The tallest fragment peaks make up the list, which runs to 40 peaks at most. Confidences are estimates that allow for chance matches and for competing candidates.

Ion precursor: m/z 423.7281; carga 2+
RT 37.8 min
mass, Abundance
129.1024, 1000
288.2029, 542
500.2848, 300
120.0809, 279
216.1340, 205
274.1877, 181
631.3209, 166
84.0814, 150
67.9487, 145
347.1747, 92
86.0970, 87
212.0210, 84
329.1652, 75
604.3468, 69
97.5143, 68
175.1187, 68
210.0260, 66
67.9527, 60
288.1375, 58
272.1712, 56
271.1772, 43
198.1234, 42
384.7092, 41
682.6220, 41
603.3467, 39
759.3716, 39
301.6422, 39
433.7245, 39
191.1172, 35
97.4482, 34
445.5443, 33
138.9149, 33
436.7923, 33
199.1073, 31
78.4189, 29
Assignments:
175.1187	y1 +R
288.2029	y2 +L
500.2848	y4 +PD
631.3209	y5 +M
216.1340	b2 +SK
347.1747	b3 +M
271.1772	y2-NH3
198.1234	b2-H2O
199.1073	b2-NH3
329.1652	b3-H2O
84.0814	imm(K-NH3)
86.0970	imm(L/I)
Ranked matches:
#1 SKMPDLR (probable, 95%)
Modifications: none; Chemical formula: C35H63N11O11S; Calculated mass: 845.4429 Da; Precursor error: -1.5 ppm; Cleavages seen: 4 of 6

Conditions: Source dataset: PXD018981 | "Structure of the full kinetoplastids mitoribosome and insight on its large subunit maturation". Species in the dataset: Leishmania tarentolae and Trypanosoma cruzi cruzi. Digestion was done with trypsin. MS instrument: Q Exactive.